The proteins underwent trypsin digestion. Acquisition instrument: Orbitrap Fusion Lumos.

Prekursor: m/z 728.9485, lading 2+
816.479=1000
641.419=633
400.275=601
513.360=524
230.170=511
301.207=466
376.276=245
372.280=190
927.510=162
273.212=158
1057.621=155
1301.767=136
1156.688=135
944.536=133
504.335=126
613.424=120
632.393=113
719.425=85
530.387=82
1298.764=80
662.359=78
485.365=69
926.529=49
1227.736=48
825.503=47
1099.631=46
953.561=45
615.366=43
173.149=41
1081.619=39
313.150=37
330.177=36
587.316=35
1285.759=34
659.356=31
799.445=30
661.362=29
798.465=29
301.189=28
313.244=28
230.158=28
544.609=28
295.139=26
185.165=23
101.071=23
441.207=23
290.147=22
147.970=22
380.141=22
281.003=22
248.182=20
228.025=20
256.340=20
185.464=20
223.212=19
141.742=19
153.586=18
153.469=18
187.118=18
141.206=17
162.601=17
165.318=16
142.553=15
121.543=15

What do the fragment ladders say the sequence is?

Neutral mass 1455.882 Da (precursor m/z 728.9485, 2+).

y ions in order from the C-terminus, measured from water plus a proton (19.018):
y1 376.276: +357.258 = K(+229.16)
y2 504.335: +128.059 = Q
y3 632.393: +128.058 = Q
y4 719.425: +87.032 = S
y5 816.479: +97.054 = P
y6 944.536: +128.057 = Q
y7 1057.621: +113.085 = L/I
y8 1156.688: +99.067 = V
Mass difference, last y ion to MH+: 300.20 = A with the terminal +229.16

b series, N-terminal residue first, counted from a proton (1.007):
b1 301.207: +300.200 = A with the terminal +229.16
b2 400.275: +99.068 = V
b3 513.360: +113.085 = L/I
b4 641.419: +128.059 = Q
b6 825.503: +184.084 = maybe P + S; order not shown
b7 953.561: +128.058 = Q
b8 1081.619: +128.058 = Q
From the end of the b ladder to the whole peptide (MH+, less water): 357.26 = K(+229.16)

Calculated mass 1455.882 Da; matched peptide [TMT6plex]-AVLQPSQQK[TMT6plex]. The steps do not tell L from I, so the letters chosen there are not shown by the ladders.

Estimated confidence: very strong, 99%
Fragment matches:
- 376.276: y_1 +K[TMT6plex]
- 504.335: y_2 +Q
- 632.393: y_3 +Q
- 719.425: y_4 +S
- 816.479: y_5 +P
- 944.536: y_6 +Q
- 1057.621: y_7 +L
- 1156.688: y_8 +V
- 301.207: b_1 +[TMT6plex]-A
- 400.275: b_2 +V
- 513.360: b_3 +L
- 641.419: b_4 +Q
- 825.503: b_6 +PS
- 953.561: b_7 +Q
- 1081.619: b_8 +Q
- 615.366: y_3-NH3
- 798.465: y_5-H2O
- 799.445: y_5-NH3
- 926.529: y_6-H2O
- 927.510: y_6-NH3
- 273.212: a_1
- 372.280: a_2
- 485.365: a_3
- 613.424: a_4
- 295.139: internal-QPS-H2O
- 313.150: internal-QPS
- 441.207: internal-QPSQ
- 101.071: Q immonium
- 230.170: whole tag